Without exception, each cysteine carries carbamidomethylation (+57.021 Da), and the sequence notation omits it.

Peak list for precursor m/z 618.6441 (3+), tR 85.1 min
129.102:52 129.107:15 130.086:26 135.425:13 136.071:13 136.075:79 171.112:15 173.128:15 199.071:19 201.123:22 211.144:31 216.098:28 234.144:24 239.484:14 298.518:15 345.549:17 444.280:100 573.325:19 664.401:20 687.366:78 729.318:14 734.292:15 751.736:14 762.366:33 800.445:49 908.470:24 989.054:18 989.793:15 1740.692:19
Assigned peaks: 444.280 -> y4; 136.075 -> immonium Y; 687.366 -> y6; 129.102 -> y1-H2O; 800.445 -> y7; 762.366 -> b6; 211.144 -> int PL; 130.086 -> y1-NH3; 234.144 -> y2; 201.123 -> int LS; 573.325 -> y5; 173.128 -> int LS-CO
Match: FKLEEDYELNEPLSK
P(correct): 0.90
PTMs: none
Formula: C84H128N18O29
Calculated monoisotopic mass: 1852.9095 Da
Precursor error: +0.5 ppm
Cleavages seen: 6 of 14
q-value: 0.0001
Protein's organism: Sparus aurata
Stretches of unproven order: F1-D6, Y7-E8, P12-L13, S14-K15

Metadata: The sample under study is from Sparus aurata. For digestion, trypsin was used. Data were collected on Q Exactive.